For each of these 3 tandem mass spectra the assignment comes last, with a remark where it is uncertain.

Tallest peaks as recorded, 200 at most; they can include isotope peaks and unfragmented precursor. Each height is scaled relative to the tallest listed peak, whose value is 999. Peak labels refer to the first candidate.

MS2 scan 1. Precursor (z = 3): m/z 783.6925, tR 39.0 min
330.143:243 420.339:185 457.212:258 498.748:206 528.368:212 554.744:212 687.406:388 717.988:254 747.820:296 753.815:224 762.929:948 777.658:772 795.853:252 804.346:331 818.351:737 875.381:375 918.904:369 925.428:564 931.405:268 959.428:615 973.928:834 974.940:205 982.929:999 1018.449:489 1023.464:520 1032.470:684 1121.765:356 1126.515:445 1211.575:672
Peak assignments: -
Best match: no reliable match

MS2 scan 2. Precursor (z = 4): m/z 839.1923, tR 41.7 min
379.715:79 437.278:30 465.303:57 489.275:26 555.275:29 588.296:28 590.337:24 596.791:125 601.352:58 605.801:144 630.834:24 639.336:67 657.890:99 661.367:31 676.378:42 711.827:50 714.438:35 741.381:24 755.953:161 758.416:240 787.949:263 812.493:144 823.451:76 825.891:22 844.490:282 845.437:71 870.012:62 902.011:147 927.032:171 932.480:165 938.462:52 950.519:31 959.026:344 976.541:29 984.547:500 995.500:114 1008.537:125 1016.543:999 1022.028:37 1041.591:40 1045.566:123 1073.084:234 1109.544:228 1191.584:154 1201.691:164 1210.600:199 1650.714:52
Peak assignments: -
Best match: unassigned

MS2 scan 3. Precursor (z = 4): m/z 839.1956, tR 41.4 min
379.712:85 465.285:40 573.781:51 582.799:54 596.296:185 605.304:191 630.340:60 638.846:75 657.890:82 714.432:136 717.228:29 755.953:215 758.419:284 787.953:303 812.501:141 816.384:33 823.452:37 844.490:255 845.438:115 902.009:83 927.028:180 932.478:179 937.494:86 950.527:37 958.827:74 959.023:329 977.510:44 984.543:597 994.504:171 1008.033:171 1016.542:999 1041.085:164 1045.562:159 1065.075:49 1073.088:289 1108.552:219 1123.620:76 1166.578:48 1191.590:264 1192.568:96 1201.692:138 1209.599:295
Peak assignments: -
Best match: no peptide assigned

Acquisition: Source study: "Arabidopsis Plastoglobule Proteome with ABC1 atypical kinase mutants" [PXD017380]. Species of origin: Arabidopsis thaliana. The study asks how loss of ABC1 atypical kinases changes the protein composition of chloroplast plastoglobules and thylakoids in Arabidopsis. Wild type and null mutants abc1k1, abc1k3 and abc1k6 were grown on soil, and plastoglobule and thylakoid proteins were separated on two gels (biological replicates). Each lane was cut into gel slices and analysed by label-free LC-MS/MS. Sample details: strain: Col-0; time: 2.5 weeks growth; medium: soil, 16 hour photoperiod. Enzyme: trypsin. Spectrometer: Q Exactive.